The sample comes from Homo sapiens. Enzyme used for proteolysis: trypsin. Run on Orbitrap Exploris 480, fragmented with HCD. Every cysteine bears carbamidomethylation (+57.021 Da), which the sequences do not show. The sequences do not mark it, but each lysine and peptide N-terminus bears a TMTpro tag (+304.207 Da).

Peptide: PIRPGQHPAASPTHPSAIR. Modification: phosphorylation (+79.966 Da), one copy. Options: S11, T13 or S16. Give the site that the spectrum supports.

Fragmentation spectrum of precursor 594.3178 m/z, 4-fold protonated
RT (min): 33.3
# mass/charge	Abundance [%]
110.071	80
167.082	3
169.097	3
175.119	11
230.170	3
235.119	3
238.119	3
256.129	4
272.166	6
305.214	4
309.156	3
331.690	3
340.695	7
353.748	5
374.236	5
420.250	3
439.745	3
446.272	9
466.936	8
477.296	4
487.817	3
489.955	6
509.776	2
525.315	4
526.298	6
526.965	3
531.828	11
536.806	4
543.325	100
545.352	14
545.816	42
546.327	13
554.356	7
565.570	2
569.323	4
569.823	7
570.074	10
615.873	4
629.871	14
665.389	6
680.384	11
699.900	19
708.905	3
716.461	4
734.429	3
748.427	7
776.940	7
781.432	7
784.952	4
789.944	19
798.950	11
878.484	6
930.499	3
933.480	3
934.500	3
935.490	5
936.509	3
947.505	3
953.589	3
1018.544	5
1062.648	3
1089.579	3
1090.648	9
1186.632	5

Compatible with y8++ at 439.745, y7 at 781.432 and y8 at 878.484: S11. Not compatible: T13. ion(s): y4 at 446.272, y5 at 543.325 and y6 at 680.384 | fits: S11 | does not fit: S16. Modified at S11: PIRPGQHPAAS[Phospho]PTHPSAIR.

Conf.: 99%
Peak identities: 543.325 (y5), 110.071 (imm(H)), 699.900 (b11-H3PO4++), 629.871 (b9++), 680.384 (y6), 175.119 (y1), 798.950 (b13-H3PO4++), 570.074 (p-H3PO4++++ 13C), 446.272 (y4), 1090.648 (b7), 781.432 (y7), 748.427 (b12-H3PO4++), 340.695 (y6++), 569.823 (p-H3PO4++++), 665.389 (b10++), 272.166 (y5++), 526.298 (y5-NH3), 878.484 (y8), 1186.632 (y12-H3PO4), 1018.544 (y10-H3PO4), 477.296 (b6++), 525.315 (y5-H2O), 256.129 (PSA internal), 305.214 (cleaved tag), 238.119 (PSA-H2O internal), 953.589 (b6), 235.119 (HP internal), 1062.648 (a7), 169.097 (PA internal), 420.250 (b9+++), 947.505 (y9-H3PO4), 331.690 (y6-H2O++), 439.745 (y8++), 1089.579 (y11-H3PO4), 509.776 (y10-H3PO4++)